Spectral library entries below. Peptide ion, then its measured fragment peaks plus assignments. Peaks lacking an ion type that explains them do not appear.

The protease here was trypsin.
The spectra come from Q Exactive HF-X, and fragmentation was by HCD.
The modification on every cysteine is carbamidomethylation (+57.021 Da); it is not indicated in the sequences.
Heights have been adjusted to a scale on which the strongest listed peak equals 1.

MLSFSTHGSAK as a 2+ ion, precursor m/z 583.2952
104.055 : 0.24 M immonium
110.073 : 0.05 H immonium
120.083 : 0.12 F immonium
129.104 : 0.16 y1-H2O
130.088 : 0.05 y1-NH3
147.115 : 0.10 y1
200.142 : 0.06 y2-H2O
201.127 : 0.07 y2-NH3
217.140 : 1.00 a2
245.135 : 0.26 b2
314.158 : 0.06 b3-H2O
332.169 : 0.10 b3
362.209 : 0.09 y4
417.715 : 0.04 y8++
452.228 : 0.06 y9-H2O++
461.233 : 0.17 y9++
499.270 : 0.09 y5
517.776 : 0.07 y10++
600.319 : 0.08 y6
687.351 : 0.22 y7
834.423 : 0.16 y8
903.447 : 0.06 y9-H2O
921.455 : 0.65 y9
1034.539 : 0.09 y10
Assignment confidence: almost certain

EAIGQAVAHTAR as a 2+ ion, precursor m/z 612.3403
101.073 : 0.06 Q immonium
173.095 : 0.26 a2
175.122 : 0.14 y1
183.079 : 0.15 b2-H2O
186.090 : 0.13 GQ internal
201.090 : 0.74 b2
246.160 : 0.08 y2
257.128 : 0.10 GQA internal
296.165 : 0.16 b3-H2O
299.176 : 0.17 IGQ internal
314.176 : 0.11 b3
347.209 : 0.19 y3
353.187 : 0.10 b4-H2O
363.213 : 0.06 y7++
370.215 : 0.10 AIGQ internal
371.196 : 0.08 b4
418.236 : 0.06 y8-H2O++
418.729 : 0.12 y8-NH3++
427.241 : 0.07 y8++
447.240 : 0.06 y9-NH3++
455.753 : 0.36 y9++
481.248 : 0.08 b5-H2O
484.270 : 0.30 y4
512.296 : 0.36 y10++
547.815 : 0.07 y11++
552.286 : 0.14 b6-H2O
555.308 : 0.68 y5
570.294 : 0.06 b6
603.331 : 0.32 p-H2O++
654.377 : 0.52 y6
725.416 : 0.77 y7
853.475 : 0.25 y8
893.472 : 0.15 y9-NH3
910.498 : 1.00 y9
1023.581 : 0.14 y10
Assignment confidence: almost certain